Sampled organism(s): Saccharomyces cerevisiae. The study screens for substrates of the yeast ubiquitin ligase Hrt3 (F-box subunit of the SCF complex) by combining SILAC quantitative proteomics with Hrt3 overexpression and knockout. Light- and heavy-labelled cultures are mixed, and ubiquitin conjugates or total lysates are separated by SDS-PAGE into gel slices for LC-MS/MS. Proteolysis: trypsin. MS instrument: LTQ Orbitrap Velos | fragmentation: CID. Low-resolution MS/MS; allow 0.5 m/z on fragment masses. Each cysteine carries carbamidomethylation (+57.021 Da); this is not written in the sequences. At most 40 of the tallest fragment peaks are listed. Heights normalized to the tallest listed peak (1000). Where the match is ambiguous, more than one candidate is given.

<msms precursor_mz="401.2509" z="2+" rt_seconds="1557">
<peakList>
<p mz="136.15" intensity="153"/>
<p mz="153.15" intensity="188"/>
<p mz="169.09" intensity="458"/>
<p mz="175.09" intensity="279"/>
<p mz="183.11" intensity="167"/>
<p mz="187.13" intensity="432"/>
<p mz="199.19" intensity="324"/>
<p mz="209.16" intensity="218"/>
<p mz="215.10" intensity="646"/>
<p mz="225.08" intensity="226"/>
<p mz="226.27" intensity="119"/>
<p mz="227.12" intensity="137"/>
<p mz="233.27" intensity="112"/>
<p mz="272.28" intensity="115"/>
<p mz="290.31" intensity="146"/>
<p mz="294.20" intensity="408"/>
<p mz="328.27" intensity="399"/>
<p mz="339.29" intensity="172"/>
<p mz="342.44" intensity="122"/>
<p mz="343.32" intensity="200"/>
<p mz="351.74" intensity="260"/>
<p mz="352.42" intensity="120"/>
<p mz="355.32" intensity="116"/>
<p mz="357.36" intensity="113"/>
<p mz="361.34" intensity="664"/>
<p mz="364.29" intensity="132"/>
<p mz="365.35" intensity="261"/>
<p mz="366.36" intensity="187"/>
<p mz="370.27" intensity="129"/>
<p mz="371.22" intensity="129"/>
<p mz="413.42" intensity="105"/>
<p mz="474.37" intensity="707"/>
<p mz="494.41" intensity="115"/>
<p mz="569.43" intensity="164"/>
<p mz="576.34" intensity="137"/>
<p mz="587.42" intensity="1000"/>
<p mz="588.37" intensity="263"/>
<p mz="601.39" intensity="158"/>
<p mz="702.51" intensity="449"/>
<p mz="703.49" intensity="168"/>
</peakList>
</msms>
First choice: VDLLAHK[Label:13C(6)]
Chance of being right: 0.99
PTMs: a heavy SILAC label on K7; Molecular formula: C30[13C]6H62N10O10; Monoisotopic mass: 800.4852 Da; Error: +2.6 ppm; Intensity explained: 59%; Backbone bonds with an ion: 6 of 6; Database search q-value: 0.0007; Species: Saccharomyces cerevisiae; Observed mass: 800.487 Da
Peak annotations:
587.42,y5
474.37,y4
361.34,y3
215.10,b2
702.51,y6
187.13,a2
294.20,y5^2+
328.27,b3
588.37,y5 13C
351.74,y6^2+
153.15,y1
703.49,y6 13C
136.15,y1-NH3
290.31,y2
272.28,y2-H2O
494.41,b5-H2O